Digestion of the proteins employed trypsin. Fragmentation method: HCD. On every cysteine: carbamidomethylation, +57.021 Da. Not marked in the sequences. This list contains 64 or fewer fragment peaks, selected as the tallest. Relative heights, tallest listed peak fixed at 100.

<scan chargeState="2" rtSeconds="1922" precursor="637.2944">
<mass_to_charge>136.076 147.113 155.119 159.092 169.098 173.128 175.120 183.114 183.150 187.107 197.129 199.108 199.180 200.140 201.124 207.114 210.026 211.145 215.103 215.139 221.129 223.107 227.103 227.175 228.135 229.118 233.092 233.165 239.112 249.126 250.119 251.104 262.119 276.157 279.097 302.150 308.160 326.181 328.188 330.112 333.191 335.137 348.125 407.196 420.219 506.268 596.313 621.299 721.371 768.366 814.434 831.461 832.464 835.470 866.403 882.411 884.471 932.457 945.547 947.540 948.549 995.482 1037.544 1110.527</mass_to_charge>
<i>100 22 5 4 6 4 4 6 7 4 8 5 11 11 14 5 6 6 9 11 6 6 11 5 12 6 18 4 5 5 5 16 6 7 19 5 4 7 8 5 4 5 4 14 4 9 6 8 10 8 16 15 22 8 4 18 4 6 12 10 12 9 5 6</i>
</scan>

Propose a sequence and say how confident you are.
YDINFDVMEK
Conf.: 0.99

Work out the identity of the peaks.
- 136.08: imm. Y
- 147.11: y1
- 251.10: a2
- 276.16: y2
- 279.10: b2
- 302.15: y5-H2O++
- 407.20: y3
- 506.27: y4
- 621.30: y5
- 768.37: y6
- 882.41: y7
- 995.48: y8
- 1110.53: y9

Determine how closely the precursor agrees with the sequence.
The error is +3.6 ppm, given a calculated m/z of 637.2921.

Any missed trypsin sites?
None present.